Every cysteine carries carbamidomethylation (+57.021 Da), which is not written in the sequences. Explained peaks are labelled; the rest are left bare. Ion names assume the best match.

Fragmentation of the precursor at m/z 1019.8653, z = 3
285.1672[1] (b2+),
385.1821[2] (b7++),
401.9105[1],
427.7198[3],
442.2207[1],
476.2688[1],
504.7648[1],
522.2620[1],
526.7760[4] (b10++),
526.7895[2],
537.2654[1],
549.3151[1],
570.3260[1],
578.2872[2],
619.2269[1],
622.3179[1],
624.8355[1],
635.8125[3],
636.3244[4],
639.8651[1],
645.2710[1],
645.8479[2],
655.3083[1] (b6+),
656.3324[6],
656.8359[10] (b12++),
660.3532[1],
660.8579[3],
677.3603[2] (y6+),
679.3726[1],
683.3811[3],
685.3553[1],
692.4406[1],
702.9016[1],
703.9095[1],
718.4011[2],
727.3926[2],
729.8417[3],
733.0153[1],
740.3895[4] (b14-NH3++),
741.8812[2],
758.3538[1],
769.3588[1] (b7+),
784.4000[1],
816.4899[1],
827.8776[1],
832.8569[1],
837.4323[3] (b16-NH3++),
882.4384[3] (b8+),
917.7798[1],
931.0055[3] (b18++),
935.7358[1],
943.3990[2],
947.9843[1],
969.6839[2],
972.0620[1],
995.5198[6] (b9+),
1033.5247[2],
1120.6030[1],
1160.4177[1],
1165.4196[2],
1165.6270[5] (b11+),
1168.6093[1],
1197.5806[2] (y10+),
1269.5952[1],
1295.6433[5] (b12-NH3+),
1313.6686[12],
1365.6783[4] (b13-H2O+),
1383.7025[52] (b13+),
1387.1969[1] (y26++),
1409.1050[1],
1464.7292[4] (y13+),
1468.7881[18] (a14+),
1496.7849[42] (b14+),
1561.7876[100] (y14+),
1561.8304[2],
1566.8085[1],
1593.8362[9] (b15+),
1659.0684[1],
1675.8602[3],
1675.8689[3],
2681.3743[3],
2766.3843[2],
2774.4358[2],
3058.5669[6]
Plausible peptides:
#1 QRPTGDNIIGIM[Oxidation]ALPPVAYEEVQGITMK - confident
Modifications: oxidation on M12 | Formula: C134H221N35O42S2 | Calculated mass: 3056.5675 Da | Precursor error: +2.2 ppm | Share of listed intensity explained: 71% | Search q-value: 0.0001 | Protein match: Inter-alpha-trypsin inhibitor heavy chain H3-like (LOC110494030, A0A8C7VP41) | Protein positions: 835-862

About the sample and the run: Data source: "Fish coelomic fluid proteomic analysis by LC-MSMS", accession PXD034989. Protein digestion was performed with trypsin. Data acquired on timsTOF Pro.